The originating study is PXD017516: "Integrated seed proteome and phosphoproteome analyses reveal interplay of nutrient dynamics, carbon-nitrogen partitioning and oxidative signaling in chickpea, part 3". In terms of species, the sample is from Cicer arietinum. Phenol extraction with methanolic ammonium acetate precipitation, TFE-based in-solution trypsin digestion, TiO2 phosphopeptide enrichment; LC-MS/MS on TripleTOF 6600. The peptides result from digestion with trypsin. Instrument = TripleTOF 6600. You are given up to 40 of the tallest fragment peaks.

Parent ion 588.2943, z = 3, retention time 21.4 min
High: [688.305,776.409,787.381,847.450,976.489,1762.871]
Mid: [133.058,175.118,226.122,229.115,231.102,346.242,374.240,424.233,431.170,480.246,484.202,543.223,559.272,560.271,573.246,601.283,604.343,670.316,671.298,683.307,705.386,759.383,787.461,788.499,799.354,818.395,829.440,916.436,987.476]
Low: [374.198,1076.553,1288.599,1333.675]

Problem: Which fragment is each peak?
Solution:
* 226.122 = b2-H2O
* 346.242 = y3
* 424.233 = y8²⁺
* 480.246 = y9-NH3²⁺
* 559.272 = b5
* 670.316 = b6-H2O
* 671.298 = b6-NH3
* 688.305 = b6
* 705.386 = y6
* 759.383 = y7-NH3
* 776.409 = y7
* 787.381 = b7
* 829.440 = y8-H2O
* 847.450 = y8
* 916.436 = b8
* 976.489 = y9
* 987.476 = b9
* 1288.599 = b12
* 1333.675 = y12
* 1762.871 = prec

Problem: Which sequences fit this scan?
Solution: KDSVEEVEAATEEAKK
Confidence: 99%